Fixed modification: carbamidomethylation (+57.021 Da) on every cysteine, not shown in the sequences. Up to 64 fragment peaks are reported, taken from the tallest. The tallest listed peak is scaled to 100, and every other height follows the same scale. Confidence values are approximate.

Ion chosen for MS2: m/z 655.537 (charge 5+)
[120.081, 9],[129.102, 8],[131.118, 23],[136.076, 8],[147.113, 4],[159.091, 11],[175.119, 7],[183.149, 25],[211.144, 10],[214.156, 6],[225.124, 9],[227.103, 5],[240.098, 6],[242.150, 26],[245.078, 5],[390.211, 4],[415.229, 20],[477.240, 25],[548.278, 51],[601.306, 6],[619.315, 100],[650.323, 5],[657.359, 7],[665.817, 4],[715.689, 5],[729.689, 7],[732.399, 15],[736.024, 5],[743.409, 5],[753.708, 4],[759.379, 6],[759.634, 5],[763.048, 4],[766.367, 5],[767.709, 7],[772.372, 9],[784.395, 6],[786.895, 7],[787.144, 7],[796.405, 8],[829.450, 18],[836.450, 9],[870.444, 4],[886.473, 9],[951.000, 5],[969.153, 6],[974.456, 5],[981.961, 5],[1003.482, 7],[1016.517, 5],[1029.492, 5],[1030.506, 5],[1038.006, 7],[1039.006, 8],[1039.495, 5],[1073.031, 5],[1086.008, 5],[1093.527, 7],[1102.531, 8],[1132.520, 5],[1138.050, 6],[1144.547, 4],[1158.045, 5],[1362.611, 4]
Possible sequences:
1) LQQLFRDVEDEETWIREKEPIAASTNR (fairly confident, 90%)
Chemical formula: C142H225N41O48 | Theoretical neutral mass: 3272.6426 Da | Intensity explained: 58% | Backbone bonds with an ion: 11 of 26 | Organism: Homo sapiens | Measured neutral mass: 3272.649 Da
Fragment ions: 175.119 = y1, 390.211 = y3, 477.240 = y4, 548.278 = y5, 619.315 = y6, 732.399 = y7, 829.450 = y8, 415.229 = y8++, 886.473 = y15++, 951.000 = y16++, 1073.031 = y18++, 715.689 = y18+++, 242.150 = b2, 601.306 = y6-H2O, 225.124 = b2-NH3, 214.156 = a2, 183.149 = PI-CO internal, 211.144 = PI internal, 227.103 = EP internal, 245.078 = ED internal, 120.081 = Imm-F, 159.091 = Imm-W

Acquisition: Species sampled: Homo sapiens. Recorded for this sample: clinical group: histologically normal; time: fetal; material: testis; extract: basic reversed-phase peptide fractionation; method: basic reversed-phase fractionation, LTQ Orbitrap Elite; fraction: 06. Enzyme: trypsin. The fragmentation method was HCD.